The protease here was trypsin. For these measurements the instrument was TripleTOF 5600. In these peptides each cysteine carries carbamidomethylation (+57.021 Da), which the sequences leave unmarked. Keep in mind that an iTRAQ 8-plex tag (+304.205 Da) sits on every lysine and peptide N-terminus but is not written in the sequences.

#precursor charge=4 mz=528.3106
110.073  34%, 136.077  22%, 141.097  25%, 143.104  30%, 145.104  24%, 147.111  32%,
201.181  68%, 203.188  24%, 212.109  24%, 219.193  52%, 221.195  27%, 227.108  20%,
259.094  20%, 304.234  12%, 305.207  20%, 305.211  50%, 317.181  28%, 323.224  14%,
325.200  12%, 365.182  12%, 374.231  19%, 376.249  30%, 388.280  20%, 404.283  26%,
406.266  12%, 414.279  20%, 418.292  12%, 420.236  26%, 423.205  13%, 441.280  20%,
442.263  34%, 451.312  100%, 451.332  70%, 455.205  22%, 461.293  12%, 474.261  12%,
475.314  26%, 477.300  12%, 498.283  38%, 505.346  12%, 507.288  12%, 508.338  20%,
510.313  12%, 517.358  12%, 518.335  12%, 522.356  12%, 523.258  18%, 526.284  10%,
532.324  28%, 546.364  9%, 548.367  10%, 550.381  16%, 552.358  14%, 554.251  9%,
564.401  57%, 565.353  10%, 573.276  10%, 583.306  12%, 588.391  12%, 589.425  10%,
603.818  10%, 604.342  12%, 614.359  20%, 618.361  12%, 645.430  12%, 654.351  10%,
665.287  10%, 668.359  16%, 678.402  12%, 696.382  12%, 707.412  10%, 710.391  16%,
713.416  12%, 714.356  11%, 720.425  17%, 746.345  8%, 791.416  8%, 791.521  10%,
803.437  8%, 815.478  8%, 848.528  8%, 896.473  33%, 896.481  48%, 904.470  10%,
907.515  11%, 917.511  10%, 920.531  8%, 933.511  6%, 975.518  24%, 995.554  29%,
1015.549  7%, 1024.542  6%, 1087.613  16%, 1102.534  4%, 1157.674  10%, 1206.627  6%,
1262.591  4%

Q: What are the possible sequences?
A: HPEIDVPNLQVIK
Match confidence: firm

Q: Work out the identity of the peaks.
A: 110.073 is imm(H), 305.211 is tag ion, 414.279 is a1, 442.263 is b1, 451.312 is y1, 498.283 is b6²⁺, 564.401 is y2, 603.818 is b8²⁺, 668.359 is b3, 713.416 is y10-NH3²⁺, 791.521 is y4, 896.481 is b5, 995.554 is b6, 1206.627 is b8

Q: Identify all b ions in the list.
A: b1, b3, b5, b6 and b8.